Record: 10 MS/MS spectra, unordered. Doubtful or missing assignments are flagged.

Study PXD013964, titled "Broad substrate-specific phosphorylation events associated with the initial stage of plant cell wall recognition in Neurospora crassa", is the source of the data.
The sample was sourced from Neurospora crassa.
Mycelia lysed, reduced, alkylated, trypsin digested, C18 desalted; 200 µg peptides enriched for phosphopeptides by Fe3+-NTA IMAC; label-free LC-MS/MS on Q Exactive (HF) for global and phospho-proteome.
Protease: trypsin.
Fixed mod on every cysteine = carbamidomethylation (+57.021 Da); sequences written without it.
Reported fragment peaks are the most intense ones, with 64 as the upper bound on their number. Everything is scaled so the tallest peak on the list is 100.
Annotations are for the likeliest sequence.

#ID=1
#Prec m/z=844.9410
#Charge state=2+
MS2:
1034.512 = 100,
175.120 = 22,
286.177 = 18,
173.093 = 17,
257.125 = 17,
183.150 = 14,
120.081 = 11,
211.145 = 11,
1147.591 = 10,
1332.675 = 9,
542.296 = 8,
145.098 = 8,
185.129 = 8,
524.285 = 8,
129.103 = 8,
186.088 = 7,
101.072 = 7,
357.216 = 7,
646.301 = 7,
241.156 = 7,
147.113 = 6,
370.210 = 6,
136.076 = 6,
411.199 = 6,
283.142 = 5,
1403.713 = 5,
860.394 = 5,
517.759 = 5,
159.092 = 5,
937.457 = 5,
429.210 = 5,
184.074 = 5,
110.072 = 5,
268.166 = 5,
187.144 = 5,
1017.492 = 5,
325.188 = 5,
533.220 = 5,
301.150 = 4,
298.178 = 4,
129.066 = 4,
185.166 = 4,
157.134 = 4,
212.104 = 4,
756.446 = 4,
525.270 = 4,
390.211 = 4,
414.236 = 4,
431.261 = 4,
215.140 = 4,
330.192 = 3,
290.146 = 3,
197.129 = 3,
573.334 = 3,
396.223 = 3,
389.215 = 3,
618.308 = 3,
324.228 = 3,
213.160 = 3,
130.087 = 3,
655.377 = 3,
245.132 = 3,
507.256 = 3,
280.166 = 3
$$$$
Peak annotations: 175.120 is y1 +R, 290.146 is y2 +D, 389.215 is y3 +V, 573.334 is y5 +AL, 937.457 is y8 +GFC, 1034.512 is y9 +P, 517.759 is y9^2, 1147.591 is y10 +I, 1332.675 is y12 +GQ, 1403.713 is y13 +A, 173.093 is b2 +TA, 286.177 is b3 +I, 357.216 is b4 +A, 414.236 is b5 +G, 542.296 is b6 +Q, 655.377 is b7 +I, 1017.492 is y9-17, 268.166 is b3-18, 396.223 is b5-18, 524.285 is b6-18, 525.270 is b6-17, 145.098 is a2, 129.066 is int AG, 157.134 is int AI-28, 183.150 is int IP-28, 185.129 is int AI, 185.166 is int LV-28, 186.088 is int GQ, 211.145 is int IP, 213.160 is int LV, 257.125 is int AGQ, 370.210 is int IAGQ, 533.220 is int PGFCA, 646.301 is int PGFCAL, 101.072 is Imm-Q, 120.081 is Imm-F
Putative peptide: TAIAGQIPGFCALVDR
Confidence in the match: 99%
Alternatives: n/a
Mods: only the fixed ones | Protein match: Protein phosphatase PP2A regulatory subunit A (NCU00488, A7UVV2) | Organism: Neurospora crassa | Order not shown by the fragments: T1-A2, G9-C11, A12-L13

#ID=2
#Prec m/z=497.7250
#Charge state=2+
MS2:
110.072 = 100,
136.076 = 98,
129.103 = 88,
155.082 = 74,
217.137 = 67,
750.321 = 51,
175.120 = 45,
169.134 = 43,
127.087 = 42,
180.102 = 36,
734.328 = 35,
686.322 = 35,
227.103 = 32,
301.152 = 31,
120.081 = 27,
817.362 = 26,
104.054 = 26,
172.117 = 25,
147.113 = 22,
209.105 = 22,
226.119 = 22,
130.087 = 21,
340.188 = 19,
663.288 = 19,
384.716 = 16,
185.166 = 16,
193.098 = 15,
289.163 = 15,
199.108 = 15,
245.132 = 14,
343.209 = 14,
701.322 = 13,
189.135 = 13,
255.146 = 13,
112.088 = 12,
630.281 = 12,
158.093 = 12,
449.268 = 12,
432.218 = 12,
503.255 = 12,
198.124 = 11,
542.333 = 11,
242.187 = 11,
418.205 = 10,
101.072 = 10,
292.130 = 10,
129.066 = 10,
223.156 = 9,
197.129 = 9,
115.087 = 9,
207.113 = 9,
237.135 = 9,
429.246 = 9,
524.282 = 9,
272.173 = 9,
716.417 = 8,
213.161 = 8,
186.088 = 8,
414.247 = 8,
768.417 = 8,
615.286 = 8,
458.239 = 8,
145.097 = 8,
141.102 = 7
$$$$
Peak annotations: 175.120 is y1 +R, 289.163 is y2 +N, 418.205 is y3 +E, 750.321 is y6 +ANM[+15.9949], 245.132 is b2 +IM, 158.093 is y1-17, 615.286 is y5-64, 686.322 is y6-64, 817.362 is y7-64, 217.137 is a2, 104.054 is Imm-M, 112.088 is Imm-R-17
Putative peptide: IMANM[+15.9949]ENR
Confidence in the match: 75%
Alternatives: IM[+15.9949]ANMENR (25%)
Protein match: Peroxisomal hydratase-dehydrogenase-epimerase (fox-2, Q01373) | Organism: Neurospora crassa

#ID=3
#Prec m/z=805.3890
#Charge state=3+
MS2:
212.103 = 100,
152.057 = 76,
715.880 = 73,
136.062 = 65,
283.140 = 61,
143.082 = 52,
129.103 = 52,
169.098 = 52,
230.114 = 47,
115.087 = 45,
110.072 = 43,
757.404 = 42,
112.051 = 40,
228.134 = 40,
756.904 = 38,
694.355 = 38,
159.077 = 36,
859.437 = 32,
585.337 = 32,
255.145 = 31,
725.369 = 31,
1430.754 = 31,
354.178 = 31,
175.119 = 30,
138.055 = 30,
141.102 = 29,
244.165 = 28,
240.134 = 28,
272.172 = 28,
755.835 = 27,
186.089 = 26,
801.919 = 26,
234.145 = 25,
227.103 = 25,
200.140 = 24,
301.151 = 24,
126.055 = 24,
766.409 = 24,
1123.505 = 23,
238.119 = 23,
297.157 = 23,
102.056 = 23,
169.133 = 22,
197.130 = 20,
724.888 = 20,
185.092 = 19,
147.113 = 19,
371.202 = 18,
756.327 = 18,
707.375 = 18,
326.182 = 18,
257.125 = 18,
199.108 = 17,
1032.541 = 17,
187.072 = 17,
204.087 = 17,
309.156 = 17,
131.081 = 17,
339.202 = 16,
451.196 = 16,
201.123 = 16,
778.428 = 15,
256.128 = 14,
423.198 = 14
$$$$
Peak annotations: 147.113 is y1 +K, 234.145 is y2 +S, 371.202 is y3 +H, 143.082 is b2 +AA, 230.114 is b3 +S, 301.151 is b4 +A, 129.103 is y1-18, 778.428 is y7-98, 1430.754 is y13-98, 715.880 is y13-98^2, 766.409 is y14-98^2, 801.919 is y15-98^2, 859.437 is y16-98^2, 212.103 is b3-18, 283.140 is b4-18, 354.178 is b5-18, 115.087 is a2, 257.125 is int AAN, 102.056 is Imm-E, 110.072 is Imm-H
Putative peptide: AASAANLDATPEVNGRPIS[+79.9663]QHSK
Confidence in the match: 98%
Alternatives: n/a
Mods: phosphorylation on S19 | Protein match: Ras guanyl-nucleotide exchange factor RasGEF (NCU01782, Q7RYJ8) | Organism: Neurospora crassa | Order not shown by the fragments: A5-Q20

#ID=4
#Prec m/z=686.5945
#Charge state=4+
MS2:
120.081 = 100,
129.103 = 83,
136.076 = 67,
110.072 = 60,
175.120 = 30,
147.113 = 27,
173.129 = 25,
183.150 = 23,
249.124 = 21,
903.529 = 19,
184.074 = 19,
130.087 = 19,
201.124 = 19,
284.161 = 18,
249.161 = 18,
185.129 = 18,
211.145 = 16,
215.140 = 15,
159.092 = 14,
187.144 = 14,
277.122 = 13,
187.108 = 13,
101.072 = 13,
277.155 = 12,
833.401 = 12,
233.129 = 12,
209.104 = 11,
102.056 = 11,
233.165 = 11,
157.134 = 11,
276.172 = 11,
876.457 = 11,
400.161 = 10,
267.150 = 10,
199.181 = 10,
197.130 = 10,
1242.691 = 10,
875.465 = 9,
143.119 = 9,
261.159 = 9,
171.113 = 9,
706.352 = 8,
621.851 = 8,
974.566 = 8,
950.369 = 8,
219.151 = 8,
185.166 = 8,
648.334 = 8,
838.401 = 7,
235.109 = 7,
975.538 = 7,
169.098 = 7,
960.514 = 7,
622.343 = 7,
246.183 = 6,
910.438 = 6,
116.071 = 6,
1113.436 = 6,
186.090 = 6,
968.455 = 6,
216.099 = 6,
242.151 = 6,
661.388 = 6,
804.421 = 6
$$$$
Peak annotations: 147.113 is y1 +K, 246.183 is y2 +V, 173.129 is y3^2 +V, 661.388 is y6 +TQS, 1242.691 is y11, 621.851 is y11^2, 622.343 is y16^3, 276.172 is b2 +KF, 950.369 is b8, 1113.436 is b9 +Y, 968.455 is b16^2, 833.401 is b21^3, 129.103 is y1-18, 130.087 is y1-17, 101.072 is Imm-Q, 102.056 is Imm-E, 110.072 is Imm-H, 120.081 is Imm-F, 136.076 is Imm-Y
Putative peptide: KFEDDEDAYIFKPISHFTQSVVK
Confidence in the match: 90%
Alternatives: n/a
Mods: none | Protein match: U5 small nuclear ribonucleoprotein component (NCU02572, Q7SHP3) | Organism: Neurospora crassa | Order not shown by the fragments: K1-F2, E3-D7, I10-K12, P13-H16, T18-S20

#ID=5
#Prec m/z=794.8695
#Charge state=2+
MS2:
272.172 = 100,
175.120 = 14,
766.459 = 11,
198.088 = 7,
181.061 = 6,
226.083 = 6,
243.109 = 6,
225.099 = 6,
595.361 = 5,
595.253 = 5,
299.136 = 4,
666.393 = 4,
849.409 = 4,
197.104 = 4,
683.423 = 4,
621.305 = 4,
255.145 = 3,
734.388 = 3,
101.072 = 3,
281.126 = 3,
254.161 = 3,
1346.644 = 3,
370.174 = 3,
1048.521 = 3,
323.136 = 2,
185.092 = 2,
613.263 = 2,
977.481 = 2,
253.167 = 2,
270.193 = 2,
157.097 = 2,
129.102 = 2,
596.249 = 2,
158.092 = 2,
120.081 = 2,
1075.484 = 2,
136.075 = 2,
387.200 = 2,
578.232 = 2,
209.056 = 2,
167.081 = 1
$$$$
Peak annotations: 175.120 is y1 +R, 272.172 is y2 +P, 387.200 is y3 +D, 621.305 is y5 +FS, 734.388 is y6 +L, 849.409 is y7 +D, 977.481 is y8 +Q, 1048.521 is y9 +A, 1346.644 is y12 +PSN, 243.109 is b2 +QN, 158.092 is y1-17, 254.161 is y2-18, 255.145 is y2-17, 370.174 is y3-17, 225.099 is b2-18, 226.083 is b2-17, 323.136 is b3-17, 595.253 is b6-17, 101.072 is a1, 157.097 is int PS-28, 167.081 is int PS-18, 185.092 is int PS, 281.126 is int NPS-18, 299.136 is int NPS, 613.263 is int PSNAQD, 120.081 is Imm-F
Putative peptide: QNPSNAQDLFSDPR
Confidence in the match: 99%
Alternatives: n/a
Mods: none | Protein match: Heat shock protein STI1 (NCU00714, Q7SET2) | Organism: Neurospora crassa | Order not shown by the fragments: Q1-N2, P3-N5, F10-S11

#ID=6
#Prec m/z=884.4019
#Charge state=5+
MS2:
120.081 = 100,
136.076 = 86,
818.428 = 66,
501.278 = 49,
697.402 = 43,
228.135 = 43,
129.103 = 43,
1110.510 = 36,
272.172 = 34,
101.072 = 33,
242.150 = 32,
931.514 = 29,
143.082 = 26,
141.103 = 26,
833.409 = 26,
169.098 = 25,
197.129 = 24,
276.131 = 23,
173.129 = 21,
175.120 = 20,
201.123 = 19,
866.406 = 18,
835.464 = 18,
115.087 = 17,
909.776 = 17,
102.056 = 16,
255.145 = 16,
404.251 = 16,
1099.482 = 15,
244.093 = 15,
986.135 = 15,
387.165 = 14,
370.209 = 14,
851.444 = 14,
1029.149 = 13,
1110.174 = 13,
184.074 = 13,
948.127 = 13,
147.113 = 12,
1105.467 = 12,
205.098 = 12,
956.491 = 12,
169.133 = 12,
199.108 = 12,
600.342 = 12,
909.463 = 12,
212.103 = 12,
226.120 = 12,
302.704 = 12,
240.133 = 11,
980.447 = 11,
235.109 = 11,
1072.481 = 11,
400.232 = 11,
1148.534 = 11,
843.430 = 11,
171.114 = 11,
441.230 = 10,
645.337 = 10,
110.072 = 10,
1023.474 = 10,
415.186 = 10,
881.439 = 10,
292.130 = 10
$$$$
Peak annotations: 175.120 is y1 +R, 272.172 is y2 +P, 400.232 is y3 +Q, 501.278 is y4 +T, 600.342 is y5 +V, 697.402 is y6 +P, 980.447 is y25^3, 143.082 is b2 +AA, 242.150 is b3 +V, 370.209 is b4 +Q, 645.337 is b7 +FGA, 255.145 is y2-17, 881.439 is y8-98, 441.230 is y8-98^2, 956.491 is y17-98^2, 115.087 is a2, 101.072 is Imm-Q, 102.056 is Imm-E, 120.081 is Imm-F
Putative peptide: AAVQFGAFSLNEEDDIDGDREEPETRPQPPQDS[+79.9663]PVTQPR
Confidence in the match: 90%
Alternatives: n/a
Mods: phosphorylation on S33 | Protein match: RNA polymerase II degradation factor 1 (NCU07282, Q7S985) | Organism: Neurospora crassa | Order not shown by the fragments: F5-A7, F8-D14, D15-S33

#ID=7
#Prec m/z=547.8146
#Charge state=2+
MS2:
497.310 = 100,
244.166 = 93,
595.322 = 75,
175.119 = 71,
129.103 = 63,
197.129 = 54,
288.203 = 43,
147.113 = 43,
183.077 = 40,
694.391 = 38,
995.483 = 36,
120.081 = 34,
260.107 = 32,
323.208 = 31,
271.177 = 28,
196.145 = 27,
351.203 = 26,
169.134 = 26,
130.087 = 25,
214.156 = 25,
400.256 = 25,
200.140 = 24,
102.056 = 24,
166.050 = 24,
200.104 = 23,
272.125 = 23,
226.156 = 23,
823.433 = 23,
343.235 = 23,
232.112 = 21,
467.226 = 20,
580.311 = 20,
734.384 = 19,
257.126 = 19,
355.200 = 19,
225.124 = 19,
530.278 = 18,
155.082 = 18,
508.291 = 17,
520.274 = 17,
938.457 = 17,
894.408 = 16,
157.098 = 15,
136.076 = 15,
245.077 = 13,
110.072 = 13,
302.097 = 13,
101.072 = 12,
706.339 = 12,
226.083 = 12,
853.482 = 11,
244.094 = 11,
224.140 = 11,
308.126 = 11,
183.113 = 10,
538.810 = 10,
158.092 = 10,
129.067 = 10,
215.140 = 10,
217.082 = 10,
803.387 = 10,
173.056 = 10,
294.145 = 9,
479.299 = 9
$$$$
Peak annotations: 147.113 is y1 +K, 343.235 is y3 +PV, 400.256 is y4 +G, 497.310 is y5 +P, 853.482 is y8 +ENI, 129.103 is y1-18, 130.087 is y1-17, 224.140 is b2-18, 225.124 is b2-17, 467.226 is b4-18, 580.311 is b5-18, 734.384 is b7-18, 101.072 is a1, 214.156 is a2, 538.810 is p-18^2, 351.203 is int PGPV, 102.056 is Imm-E
Putative peptide: QLENIPGPVK
Confidence in the match: 98%
Alternatives: n/a
Mods: none | Protein match: P-loop containing nucleoside triphosphate hydrolase protein (NCU00102, Q7RYM6) | Organism: Neurospora crassa | Order not shown by the fragments: Q1-L2, E3-I5, P8-V9

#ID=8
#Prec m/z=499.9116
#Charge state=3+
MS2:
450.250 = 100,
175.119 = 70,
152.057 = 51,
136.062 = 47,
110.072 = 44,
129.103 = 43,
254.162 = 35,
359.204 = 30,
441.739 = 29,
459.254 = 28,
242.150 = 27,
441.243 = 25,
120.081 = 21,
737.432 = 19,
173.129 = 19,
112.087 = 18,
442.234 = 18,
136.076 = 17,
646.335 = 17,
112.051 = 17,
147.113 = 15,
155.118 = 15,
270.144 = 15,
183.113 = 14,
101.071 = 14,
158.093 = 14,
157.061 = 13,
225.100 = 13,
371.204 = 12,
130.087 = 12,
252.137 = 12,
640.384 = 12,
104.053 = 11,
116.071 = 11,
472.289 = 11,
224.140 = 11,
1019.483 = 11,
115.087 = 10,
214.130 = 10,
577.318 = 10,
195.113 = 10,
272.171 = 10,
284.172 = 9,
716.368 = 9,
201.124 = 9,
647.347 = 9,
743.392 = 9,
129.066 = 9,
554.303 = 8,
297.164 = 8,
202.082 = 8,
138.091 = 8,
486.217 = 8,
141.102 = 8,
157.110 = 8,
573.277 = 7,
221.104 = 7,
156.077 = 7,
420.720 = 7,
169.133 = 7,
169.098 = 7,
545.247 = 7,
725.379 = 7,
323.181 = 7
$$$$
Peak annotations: 175.119 is y1 +R, 359.204 is y3 +PS, 472.289 is y4 +L, 272.171 is y5^2 +A, 640.384 is y6 +P, 737.432 is y7 +P, 202.082 is b2 +NS, 157.110 is y1-18, 158.093 is y1-17, 101.071 is Imm-Q, 110.072 is Imm-H, 112.087 is Imm-R-17
Putative peptide: NSIQHT[+79.9663]PPALPSR
Confidence in the match: 95%
Alternatives: n/a
Mods: phosphorylation on T6 | Protein match: Transglutaminase-like domain-containing protein (NCU04382, Q7RZ90) | Organism: Neurospora crassa | Order not shown by the fragments: N1-S2, I3-T6, P11-S12

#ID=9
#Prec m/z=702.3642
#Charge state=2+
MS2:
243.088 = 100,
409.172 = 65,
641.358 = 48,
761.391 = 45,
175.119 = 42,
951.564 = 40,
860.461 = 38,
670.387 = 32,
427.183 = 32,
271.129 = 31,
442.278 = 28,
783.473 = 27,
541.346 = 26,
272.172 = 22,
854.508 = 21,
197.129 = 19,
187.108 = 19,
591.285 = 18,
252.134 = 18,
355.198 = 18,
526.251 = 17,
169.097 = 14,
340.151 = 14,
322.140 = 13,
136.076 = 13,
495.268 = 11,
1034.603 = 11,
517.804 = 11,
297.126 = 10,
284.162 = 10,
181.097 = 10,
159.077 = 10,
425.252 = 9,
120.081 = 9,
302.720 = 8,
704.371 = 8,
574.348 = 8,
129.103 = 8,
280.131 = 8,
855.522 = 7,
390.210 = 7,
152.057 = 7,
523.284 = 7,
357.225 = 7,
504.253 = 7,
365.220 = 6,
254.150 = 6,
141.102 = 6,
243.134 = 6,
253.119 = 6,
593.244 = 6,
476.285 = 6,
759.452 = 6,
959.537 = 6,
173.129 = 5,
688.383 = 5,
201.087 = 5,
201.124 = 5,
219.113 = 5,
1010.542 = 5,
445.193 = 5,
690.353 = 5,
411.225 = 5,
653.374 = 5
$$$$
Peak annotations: 175.119 is y1 +R, 442.278 is y4 +PAV, 541.346 is y5 +V, 670.387 is y6 +E, 783.473 is y7 +I, 854.508 is y8 +A, 951.564 is y9 +P, 476.285 is y9^2, 159.077 is b2 +AS, 425.252 is y4-17, 1034.603 is y10-98, 517.804 is y10-98^2, 574.348 is y11-98^2, 254.150 is b3-18, 355.198 is b4-98, 523.284 is b6-98, 653.374 is p-98^2, 411.225 is int PAIE
Putative peptide: ASIT[+79.9663]PAIEVPAVR
Confidence in the match: 90%
Alternatives: n/a
Mods: phosphorylation on T4 | Protein match: GTP binding protein (bud4, U9W4W6) | Organism: Neurospora crassa | Order not shown by the fragments: A1-S2, I3-T4, P10-V12

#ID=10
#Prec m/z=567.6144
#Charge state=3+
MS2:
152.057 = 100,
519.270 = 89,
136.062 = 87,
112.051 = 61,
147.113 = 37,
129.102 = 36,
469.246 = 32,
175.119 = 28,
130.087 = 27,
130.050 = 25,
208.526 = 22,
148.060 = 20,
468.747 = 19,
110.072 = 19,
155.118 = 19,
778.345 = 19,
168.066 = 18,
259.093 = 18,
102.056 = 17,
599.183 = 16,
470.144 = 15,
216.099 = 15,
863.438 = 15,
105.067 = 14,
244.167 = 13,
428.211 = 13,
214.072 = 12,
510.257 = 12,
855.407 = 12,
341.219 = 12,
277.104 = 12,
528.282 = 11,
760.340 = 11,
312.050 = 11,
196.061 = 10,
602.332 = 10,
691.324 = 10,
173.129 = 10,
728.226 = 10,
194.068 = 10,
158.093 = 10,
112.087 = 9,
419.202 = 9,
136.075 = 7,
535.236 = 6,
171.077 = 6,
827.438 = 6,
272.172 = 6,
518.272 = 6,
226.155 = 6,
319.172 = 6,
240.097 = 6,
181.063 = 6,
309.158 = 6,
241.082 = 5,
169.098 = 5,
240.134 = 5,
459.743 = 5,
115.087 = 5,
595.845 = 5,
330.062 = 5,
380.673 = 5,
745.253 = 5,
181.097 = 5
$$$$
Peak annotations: 147.113 is y1 +K, 244.167 is y2 +P, 341.219 is y3 +P, 595.845 is y11^2, 216.099 is b2 +SQ, 535.236 is b9^2, 129.102 is y1-18, 130.087 is y1-17, 226.155 is y2-18, 110.072 is Imm-H, 112.087 is Imm-R-17
Putative peptide: SQNT[+79.9663]PHRPAPPPPPK
Confidence in the match: 85%
Alternatives: n/a
Mods: phosphorylation on T4 | Protein match: Checkpoint protein kinase (NCU00978, Q7SGE4) | Organism: Neurospora crassa | Order not shown by the fragments: S1-Q2, N3-T4, P5-A9